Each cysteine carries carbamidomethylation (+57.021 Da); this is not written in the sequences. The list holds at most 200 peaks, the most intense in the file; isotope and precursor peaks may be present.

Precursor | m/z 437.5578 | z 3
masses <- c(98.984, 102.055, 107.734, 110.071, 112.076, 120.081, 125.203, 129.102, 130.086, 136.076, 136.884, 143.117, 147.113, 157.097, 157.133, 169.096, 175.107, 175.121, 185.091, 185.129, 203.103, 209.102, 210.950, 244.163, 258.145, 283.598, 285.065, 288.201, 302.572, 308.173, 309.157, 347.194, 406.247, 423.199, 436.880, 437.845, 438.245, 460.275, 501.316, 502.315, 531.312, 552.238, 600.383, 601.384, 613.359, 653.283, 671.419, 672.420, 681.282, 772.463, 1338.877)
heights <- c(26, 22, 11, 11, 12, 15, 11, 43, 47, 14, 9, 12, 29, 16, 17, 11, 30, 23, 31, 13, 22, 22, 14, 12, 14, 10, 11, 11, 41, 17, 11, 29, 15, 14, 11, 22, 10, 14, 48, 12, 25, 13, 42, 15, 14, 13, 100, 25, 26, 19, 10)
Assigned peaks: 102.055: immonium E, 110.071: immonium H, 129.102: y1-H2O, 130.086: y1-NH3, 147.113: y1, 209.102: b2, 258.145: y2-H2O, 308.173: b3, 347.194: y3, 423.199: b4, 460.275: y4, 531.312: y5, 552.238: b5, 613.359: y6-NH3, 653.283: a6, 681.282: b6
Potential peptides:
  AHVDEEVAIAEK (99%)
Chemical formula: C56H91N15O21 | Calculated mass: 1309.6514 Da | Error: +0.1 ppm | Explained intensity: 33% | Bond coverage: 9 of 11 | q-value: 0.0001 | Organism: Aspergillus brasiliensis | Neutral mass: 1309.652 Da | Residues the ladder does not order: A1-H2, A10-E11

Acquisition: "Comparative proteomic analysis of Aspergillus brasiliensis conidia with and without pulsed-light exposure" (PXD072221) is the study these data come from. The material is from Aspergillus brasiliensis CBS 101740. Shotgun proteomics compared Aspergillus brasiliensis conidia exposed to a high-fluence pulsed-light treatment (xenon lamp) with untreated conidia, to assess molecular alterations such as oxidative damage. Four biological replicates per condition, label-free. Experimental condition: strain: CBS 101740; material: conidia; treatment: pulsed light; dose: 1.24 J/cm2. The peptides come from proteins digested with trypsin. The instrument used was Q Exactive HF.